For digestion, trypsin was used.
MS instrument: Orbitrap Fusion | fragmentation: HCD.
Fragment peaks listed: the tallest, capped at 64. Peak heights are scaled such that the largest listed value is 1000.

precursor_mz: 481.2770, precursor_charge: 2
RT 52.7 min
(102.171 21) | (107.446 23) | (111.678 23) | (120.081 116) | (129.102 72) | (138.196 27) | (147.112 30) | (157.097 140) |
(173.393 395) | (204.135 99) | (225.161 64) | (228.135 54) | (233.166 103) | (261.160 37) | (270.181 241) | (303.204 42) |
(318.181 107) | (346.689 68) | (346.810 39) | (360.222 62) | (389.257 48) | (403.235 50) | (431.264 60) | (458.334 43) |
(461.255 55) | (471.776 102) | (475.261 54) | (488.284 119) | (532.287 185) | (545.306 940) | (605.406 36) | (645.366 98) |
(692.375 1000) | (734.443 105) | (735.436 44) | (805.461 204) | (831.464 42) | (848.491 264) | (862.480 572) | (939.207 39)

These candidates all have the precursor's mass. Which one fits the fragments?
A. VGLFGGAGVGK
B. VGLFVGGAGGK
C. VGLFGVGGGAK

Answer: A

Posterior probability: 99%
Explained peaks:
| m/z | ion |
|---|---|
| 120.081 | F immonium |
| 129.102 | a2 |
| 147.112 | y1 |
| 157.097 | b2 |
| 204.135 | y2 |
| 228.135 | internal AGV |
| 233.166 | internal LF-CO |
| 261.160 | internal LF |
| 270.181 | b3 |
| 303.204 | y3 |
| 318.181 | internal GLF |
| 346.689 | y8++ |
| 360.222 | y4 |
| 403.235 | y9++ |
| 431.264 | y5 |
| 488.284 | y6 |
| 545.306 | y7 |
| 692.375 | y8 |
| 805.461 | y9 |
| 862.480 | y10 |